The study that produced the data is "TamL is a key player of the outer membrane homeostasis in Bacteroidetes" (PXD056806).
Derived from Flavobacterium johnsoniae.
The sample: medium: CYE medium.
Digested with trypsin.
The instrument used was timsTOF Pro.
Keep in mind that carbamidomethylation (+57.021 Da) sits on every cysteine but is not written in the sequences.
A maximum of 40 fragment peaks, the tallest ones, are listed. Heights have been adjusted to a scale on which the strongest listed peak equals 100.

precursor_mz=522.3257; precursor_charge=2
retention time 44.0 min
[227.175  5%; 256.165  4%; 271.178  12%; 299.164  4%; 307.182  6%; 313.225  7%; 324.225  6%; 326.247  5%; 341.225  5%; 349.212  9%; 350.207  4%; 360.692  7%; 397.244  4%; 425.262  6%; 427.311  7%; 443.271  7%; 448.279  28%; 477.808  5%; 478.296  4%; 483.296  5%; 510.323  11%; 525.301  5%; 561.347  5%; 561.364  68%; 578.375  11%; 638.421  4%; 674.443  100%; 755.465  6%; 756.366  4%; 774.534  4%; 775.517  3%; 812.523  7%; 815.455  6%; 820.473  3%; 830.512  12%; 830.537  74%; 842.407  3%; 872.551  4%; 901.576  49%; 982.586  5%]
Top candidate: AAAGVIIVTTK
Match confidence: near certain, 98%
Modifications: none | Theoretical neutral mass: 1042.6386 Da | Error: -1.7 ppm | Matched intensity: 70% | Bond coverage: 6 of 10 | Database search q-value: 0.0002
What each peak is:
y3 349.212
y4 448.279
y5 561.364
y6 674.443
y8 830.537
y9 901.576
b6 483.296
y8-H2O 812.523
y10-H2O²⁺ 477.808
y10-NH3²⁺ 478.296
b7-H2O 578.375
int. II 227.175
int. VII 326.247